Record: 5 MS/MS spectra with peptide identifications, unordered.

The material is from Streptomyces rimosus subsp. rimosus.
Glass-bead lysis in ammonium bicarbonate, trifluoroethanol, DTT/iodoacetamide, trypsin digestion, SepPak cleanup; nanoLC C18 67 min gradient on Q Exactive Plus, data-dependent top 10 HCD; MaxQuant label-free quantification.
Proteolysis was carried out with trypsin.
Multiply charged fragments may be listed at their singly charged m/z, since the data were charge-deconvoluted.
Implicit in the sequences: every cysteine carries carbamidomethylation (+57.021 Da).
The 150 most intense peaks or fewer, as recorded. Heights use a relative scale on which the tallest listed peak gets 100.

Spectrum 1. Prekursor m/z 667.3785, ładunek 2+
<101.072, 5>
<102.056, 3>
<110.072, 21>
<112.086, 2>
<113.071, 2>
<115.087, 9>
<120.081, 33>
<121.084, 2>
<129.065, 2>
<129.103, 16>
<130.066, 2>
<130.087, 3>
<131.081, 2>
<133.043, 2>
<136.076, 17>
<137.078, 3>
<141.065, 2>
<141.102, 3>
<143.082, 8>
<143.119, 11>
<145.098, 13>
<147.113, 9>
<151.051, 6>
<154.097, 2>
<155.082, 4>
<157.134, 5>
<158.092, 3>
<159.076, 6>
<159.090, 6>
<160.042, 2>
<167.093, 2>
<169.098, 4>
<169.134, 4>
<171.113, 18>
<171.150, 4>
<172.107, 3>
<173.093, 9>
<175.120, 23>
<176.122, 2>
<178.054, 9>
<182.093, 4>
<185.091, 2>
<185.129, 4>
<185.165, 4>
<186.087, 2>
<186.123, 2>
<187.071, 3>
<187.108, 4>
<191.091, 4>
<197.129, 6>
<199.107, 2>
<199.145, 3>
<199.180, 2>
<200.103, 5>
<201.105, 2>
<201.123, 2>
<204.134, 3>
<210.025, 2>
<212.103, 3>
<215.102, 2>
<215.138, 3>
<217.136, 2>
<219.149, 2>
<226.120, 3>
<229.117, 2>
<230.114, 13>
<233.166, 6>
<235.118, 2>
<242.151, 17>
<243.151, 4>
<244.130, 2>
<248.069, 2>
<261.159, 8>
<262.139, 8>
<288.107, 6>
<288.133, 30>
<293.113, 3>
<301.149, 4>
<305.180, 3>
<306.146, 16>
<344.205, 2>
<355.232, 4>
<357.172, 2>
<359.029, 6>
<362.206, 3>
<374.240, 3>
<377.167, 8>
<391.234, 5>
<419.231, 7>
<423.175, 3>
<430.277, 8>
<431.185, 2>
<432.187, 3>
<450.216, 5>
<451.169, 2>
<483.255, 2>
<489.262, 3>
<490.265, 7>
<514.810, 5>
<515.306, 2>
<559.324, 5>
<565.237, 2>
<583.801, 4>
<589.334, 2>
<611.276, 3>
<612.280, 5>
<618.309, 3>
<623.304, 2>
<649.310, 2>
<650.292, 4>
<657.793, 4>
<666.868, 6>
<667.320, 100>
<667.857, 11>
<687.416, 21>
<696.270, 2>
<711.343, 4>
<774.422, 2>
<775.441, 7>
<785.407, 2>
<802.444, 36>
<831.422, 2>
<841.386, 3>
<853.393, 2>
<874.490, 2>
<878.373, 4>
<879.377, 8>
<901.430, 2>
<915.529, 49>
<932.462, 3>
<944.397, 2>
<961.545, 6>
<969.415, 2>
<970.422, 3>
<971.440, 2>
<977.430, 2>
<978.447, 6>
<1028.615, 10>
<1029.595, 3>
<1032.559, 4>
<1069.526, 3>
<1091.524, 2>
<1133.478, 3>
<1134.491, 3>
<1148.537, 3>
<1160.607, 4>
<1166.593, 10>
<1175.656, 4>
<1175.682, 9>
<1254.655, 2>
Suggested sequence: GTFIIDKEGVVR 99%
Peak labels:
102.056	immonium E
112.086	immonium R-NH3
120.081	immonium F
121.084	immonium F isotope
131.081	a2
141.065	b2-H2O
158.092	y1-NH3
159.076	b2
175.120	y1
176.122	y1 isotope
288.133	b3-H2O
306.146	b3
362.206	internal-TFI
391.234	a4
419.231	b4
430.277	y4
514.810	y9²⁺
559.324	y5
687.416	y6
775.441	b7
802.444	y7
915.529	y8
1028.615	y9
1175.682	y10

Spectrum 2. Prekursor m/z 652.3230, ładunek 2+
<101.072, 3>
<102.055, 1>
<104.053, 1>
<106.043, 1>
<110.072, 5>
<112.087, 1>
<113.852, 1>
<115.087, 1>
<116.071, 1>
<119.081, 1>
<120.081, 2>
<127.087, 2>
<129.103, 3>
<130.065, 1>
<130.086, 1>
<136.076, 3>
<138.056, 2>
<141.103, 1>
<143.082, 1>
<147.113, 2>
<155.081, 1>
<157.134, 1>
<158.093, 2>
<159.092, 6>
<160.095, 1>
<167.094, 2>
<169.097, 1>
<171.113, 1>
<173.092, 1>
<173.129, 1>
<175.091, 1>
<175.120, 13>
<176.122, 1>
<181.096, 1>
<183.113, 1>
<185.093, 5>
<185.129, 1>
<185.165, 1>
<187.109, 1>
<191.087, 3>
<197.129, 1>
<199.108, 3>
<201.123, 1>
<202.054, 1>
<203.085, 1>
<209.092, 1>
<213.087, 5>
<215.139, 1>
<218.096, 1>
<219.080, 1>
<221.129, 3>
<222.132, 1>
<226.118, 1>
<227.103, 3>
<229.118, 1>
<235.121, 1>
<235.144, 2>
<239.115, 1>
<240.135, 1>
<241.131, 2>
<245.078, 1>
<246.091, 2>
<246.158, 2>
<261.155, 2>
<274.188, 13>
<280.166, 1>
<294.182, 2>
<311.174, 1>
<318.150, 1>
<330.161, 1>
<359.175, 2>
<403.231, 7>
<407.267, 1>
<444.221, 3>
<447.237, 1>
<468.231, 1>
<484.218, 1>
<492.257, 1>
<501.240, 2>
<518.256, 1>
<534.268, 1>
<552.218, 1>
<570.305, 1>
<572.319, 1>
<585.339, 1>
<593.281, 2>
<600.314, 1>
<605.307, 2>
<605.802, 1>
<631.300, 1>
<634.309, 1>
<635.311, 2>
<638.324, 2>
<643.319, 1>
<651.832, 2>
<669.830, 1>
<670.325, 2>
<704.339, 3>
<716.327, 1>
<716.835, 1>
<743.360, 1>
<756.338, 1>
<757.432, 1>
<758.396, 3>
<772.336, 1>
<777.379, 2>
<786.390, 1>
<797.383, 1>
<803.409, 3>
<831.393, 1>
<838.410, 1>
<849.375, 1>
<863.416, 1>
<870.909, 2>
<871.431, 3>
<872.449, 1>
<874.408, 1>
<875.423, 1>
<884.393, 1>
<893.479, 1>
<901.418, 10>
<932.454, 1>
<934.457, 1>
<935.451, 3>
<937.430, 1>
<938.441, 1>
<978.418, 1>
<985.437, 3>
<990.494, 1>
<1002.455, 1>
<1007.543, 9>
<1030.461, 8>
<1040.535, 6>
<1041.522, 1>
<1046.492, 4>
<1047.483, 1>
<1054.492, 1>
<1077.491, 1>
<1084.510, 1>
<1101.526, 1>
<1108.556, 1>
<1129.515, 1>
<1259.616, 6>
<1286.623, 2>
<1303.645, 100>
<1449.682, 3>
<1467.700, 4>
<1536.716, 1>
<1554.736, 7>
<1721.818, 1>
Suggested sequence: TRNEVWDEVR 99%
Peak labels:
102.055	immonium E
112.087	immonium R-NH3
158.093	y1-NH3
159.092	immonium W
160.095	immonium W isotope
175.120	y1
176.122	y1 isotope
241.131	b2-NH3
274.188	y2
403.231	y3
484.218	b4-NH3
501.240	b4
518.256	y4
572.319	a5
600.314	b5
643.319	precursor-H2O²⁺
704.339	y5
758.396	a6
786.390	b6
803.409	y6
884.393	b7-NH3
901.418	b7
932.454	y7
1030.461	b8
1046.492	y8
1303.645	precursor

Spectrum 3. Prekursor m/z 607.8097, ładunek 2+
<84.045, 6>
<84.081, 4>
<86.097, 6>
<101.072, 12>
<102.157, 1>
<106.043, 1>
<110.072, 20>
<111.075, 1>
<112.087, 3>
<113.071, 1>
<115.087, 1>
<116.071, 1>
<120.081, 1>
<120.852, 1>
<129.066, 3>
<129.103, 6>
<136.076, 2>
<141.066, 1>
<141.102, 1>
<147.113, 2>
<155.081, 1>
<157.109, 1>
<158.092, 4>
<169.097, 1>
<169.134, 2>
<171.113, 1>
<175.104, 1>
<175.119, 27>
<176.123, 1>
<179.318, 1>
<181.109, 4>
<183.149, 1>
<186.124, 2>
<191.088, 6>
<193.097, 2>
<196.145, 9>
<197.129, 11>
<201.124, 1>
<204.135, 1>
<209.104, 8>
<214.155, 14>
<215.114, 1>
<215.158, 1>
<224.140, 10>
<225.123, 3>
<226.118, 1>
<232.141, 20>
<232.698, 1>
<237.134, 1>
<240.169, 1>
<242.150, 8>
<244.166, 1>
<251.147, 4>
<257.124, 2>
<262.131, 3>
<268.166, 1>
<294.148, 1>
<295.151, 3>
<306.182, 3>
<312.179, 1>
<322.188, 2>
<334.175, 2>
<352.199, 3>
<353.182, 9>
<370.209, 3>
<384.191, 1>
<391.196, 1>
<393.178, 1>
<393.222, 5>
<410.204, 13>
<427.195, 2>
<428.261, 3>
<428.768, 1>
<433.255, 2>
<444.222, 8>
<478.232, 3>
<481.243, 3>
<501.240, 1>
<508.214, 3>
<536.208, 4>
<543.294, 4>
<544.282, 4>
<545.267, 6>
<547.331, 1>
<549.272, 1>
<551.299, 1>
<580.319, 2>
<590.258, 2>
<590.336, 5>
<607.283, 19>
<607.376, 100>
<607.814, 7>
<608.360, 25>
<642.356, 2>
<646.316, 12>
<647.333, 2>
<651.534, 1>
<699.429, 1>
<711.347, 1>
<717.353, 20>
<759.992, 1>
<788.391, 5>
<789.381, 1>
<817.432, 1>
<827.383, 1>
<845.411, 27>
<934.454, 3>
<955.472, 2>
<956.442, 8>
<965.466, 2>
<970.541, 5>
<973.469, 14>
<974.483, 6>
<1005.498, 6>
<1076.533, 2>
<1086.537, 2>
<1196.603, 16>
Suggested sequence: QLQGAATTPDGR 99%
Peak labels:
84.045	immonium Q-NH3
86.097	immonium L/I
101.072	a1
112.087	immonium R-NH3
129.066	internal-GA
157.109	y1-H2O
158.092	y1-NH3
175.119	y1
176.123	y1 isotope
214.155	a2
215.114	y2-NH3
215.158	a2 isotope
224.140	b2-H2O
225.123	b2-NH3
232.141	y2
242.150	b2
257.124	internal-QGA
352.199	b3-H2O
353.182	b3-NH3
370.209	b3
410.204	b4-NH3
427.195	y4-NH3
444.222	y4
478.232	y10-H2O²⁺
481.243	b5-NH3
545.267	y5
551.299	b6-H2O
607.814	precursor²⁺
646.316	y6
717.353	y7
788.391	y8
845.411	y9
956.442	y10-NH3
965.466	b10-H2O
973.469	y10

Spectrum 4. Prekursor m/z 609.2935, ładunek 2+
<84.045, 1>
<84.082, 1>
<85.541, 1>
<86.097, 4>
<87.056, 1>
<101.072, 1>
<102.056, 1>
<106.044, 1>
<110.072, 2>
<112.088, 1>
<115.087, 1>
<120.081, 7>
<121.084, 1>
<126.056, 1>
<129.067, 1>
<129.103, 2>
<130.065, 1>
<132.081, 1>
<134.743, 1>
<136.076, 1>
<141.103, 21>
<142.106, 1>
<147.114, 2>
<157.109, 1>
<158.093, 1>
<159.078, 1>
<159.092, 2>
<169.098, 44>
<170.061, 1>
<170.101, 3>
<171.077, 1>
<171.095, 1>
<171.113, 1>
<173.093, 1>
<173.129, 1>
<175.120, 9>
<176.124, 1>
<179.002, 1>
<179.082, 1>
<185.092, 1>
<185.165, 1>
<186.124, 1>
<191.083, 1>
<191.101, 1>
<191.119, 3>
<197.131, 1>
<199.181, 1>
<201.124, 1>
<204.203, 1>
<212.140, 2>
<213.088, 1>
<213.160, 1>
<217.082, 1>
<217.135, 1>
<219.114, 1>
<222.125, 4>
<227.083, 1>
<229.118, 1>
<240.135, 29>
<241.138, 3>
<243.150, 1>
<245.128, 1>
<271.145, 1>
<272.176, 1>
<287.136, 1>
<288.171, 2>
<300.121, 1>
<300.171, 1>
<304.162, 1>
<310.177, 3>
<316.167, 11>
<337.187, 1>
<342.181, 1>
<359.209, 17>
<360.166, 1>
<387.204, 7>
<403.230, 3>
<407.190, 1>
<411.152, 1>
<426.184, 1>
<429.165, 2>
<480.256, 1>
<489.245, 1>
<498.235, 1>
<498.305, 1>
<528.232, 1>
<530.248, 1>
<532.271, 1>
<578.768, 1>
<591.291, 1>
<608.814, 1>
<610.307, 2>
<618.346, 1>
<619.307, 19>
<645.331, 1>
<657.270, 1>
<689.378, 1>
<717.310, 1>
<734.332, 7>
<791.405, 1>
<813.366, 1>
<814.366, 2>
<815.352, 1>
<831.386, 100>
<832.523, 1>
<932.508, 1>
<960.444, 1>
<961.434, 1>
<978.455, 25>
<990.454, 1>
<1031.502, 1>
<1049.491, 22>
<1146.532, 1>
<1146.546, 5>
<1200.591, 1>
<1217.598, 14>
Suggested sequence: APAFPDSEVER 99%
Peak labels:
84.045	immonium E-H2O
102.056	immonium E
112.088	immonium R-NH3
120.081	immonium F
121.084	immonium F isotope
141.103	a2
142.106	a2 isotope
157.109	y1-H2O
158.093	y1-NH3
169.098	b2
170.101	b2 isotope
175.120	y1
176.124	y1 isotope
185.092	internal-PD-CO
191.119	internal-AF-CO
201.124	internal-EV-CO
212.140	a3
213.088	internal-PD
217.082	internal-SE
217.135	internal-FP-CO
219.114	internal-AF
222.125	b3-H2O
229.118	internal-EV
240.135	b3
241.138	b3 isotope
245.128	internal-FP
287.136	y2-NH3
300.121	internal-PDS
304.162	y2
316.167	internal-PAF
359.209	a4
387.204	b4
403.230	y3
407.190	y7-H2O²⁺
429.165	internal-PDSE
528.232	internal-PDSEV
532.271	y4
619.307	y5
657.270	internal-PDSEVE
717.310	y6-NH3
734.332	y6
814.366	y7-NH3
815.352	b8
831.386	y7
960.444	y8-H2O
961.434	y8-NH3
978.455	y8
1049.491	y9
1146.546	y10

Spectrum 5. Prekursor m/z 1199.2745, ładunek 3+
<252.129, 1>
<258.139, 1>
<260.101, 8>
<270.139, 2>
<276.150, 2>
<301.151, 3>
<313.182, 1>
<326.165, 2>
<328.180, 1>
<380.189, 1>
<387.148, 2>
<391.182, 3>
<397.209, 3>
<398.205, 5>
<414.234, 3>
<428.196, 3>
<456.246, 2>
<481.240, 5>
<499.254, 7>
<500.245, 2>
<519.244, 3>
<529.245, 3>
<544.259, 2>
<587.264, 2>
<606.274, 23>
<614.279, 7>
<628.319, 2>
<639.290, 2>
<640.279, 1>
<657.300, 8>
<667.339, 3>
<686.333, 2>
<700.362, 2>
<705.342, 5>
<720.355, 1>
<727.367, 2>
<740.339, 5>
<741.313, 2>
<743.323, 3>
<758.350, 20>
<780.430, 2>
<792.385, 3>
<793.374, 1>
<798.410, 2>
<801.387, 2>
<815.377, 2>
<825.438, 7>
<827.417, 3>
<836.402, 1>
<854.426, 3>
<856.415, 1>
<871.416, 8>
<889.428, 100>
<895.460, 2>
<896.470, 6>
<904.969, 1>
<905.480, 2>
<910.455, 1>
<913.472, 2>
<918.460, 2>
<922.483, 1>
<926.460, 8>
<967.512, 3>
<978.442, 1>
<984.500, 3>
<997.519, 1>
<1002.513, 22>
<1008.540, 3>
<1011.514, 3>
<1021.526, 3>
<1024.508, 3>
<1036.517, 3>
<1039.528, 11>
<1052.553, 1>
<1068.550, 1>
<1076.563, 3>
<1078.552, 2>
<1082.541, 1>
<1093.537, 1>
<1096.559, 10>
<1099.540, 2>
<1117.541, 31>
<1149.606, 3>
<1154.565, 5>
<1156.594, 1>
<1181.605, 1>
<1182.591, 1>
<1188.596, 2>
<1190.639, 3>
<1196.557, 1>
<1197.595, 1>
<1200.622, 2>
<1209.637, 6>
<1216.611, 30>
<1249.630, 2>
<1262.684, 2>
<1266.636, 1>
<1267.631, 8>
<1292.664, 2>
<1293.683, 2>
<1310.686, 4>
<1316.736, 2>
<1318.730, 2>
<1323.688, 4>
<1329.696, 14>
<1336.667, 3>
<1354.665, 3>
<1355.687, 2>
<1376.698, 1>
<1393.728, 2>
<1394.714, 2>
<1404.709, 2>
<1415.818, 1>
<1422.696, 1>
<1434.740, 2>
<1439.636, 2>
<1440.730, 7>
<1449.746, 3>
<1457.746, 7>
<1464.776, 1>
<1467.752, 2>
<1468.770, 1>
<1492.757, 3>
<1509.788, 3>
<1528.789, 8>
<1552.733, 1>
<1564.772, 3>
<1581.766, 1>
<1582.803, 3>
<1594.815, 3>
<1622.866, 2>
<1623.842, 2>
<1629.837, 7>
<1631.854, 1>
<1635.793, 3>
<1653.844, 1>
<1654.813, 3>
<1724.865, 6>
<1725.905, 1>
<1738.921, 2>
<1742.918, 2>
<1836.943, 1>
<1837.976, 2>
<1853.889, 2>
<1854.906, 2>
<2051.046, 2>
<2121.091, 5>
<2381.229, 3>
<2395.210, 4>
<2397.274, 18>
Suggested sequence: MQPATQTPALDLSLDAAELTAQLVDIPSVSQDEK 99%
Peak labels:
301.151	internal-ATQ
391.182	y3
397.209	internal-PALD
398.205	internal-QPAT
414.234	internal-LTAQ
428.196	b4
456.246	internal-QLVD
499.254	internal-PATQT
519.244	y4
529.245	b5
606.274	y5
614.279	internal-PSVSQD
639.290	b6-H2O
640.279	b6-NH3
657.300	b6
705.342	y6
740.339	b7-H2O
758.350	b7
792.385	y7
871.416	y8-H2O
889.428	y8
984.500	y9-H2O
1002.513	y9
1021.526	b10-H2O
1039.528	b10
1099.540	y10-H2O
1117.541	y10
1154.565	b11
1156.594	y22-NH3²⁺
1216.611	y11
1249.630	b12-H2O
1267.631	b12
1329.696	y12
1336.667	b13-H2O
1354.665	b13
1440.730	y13-NH3
1449.746	b14-H2O
1457.746	y13
1467.752	b14
1528.789	y14
1564.772	b15-H2O
1582.803	b15
1629.837	y15
1635.793	b16-H2O
1724.865	b17
1725.905	y16-NH3
1742.918	y16
1853.889	b18
1854.906	b18 isotope